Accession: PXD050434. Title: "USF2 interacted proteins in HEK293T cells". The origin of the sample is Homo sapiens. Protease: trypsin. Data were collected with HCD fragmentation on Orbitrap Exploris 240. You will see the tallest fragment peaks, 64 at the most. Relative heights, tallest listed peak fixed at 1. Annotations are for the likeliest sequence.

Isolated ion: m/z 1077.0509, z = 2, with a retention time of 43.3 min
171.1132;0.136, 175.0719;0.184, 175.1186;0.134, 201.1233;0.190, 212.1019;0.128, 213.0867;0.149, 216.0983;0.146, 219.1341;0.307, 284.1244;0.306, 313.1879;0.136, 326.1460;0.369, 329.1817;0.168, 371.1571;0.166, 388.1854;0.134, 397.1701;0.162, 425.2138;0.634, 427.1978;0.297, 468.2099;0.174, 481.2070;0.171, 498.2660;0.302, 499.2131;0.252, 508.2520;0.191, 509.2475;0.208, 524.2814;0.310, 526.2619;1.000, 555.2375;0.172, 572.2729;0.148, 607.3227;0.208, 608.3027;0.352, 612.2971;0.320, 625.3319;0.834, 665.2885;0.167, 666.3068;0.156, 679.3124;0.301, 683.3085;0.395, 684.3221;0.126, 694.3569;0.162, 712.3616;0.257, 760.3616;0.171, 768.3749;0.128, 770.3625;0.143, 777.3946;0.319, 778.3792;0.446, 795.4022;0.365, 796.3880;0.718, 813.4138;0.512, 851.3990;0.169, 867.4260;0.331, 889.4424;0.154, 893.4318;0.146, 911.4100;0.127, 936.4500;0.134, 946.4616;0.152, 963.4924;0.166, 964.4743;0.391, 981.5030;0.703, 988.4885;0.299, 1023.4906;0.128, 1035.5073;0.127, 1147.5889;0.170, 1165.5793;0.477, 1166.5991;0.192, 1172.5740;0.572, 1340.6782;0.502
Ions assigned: 219.1341 y2 | 988.4885 y10 | 1172.5740 y12 | 1340.6782 y14 | 427.1978 b4 | 526.2619 b5 | 625.3319 b6 | 712.3616 b7 | 813.4138 b8 | 981.5030 b10 | 1165.5793 b12 | 201.1233 y2-H2O | 508.2520 b5-H2O | 607.3227 b6-H2O | 608.3027 b6-NH3 | 694.3569 b7-H2O | 795.4022 b8-H2O | 796.3880 b8-NH3 | 893.4318 b9-NH3 | 963.4924 b10-H2O | 964.4743 b10-NH3 | 1147.5889 b12-H2O | 171.1132 a2 | 498.2660 a5 | 175.0719 int. SS | 212.1019 int. PN | 213.0867 int. PD | 216.0983 int. SQ | 284.1244 int. PDA | 313.1879 int. NVV | 326.1460 int. PNN | 329.1817 int. SQL | 371.1571 int. SPDA | 397.1701 int. PSPD | 425.2138 int. PNNV | 468.2099 int. PSPDA | 499.2131 int. PDASQ | 524.2814 int. PNNVV | 555.2375 int. PSPDAS | 612.2971 int. PDASQL
Interpretation: TPNNVVSTPAPSPDASQLASSL
Match confidence: fairly high
Mods: none | Elemental formula: C91H149N25O35 | Intensity explained: 74% | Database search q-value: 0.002 | Protein: LIM domain only protein 7 (LMO7, Q8WWI1) | Organism: Homo sapiens | Neutral mass: 2152.087 Da | Termini: one end was not made by the enzyme | Order not shown by the fragments: T1-N4, P9-A10, P11-S12, P13-S20, S21-L22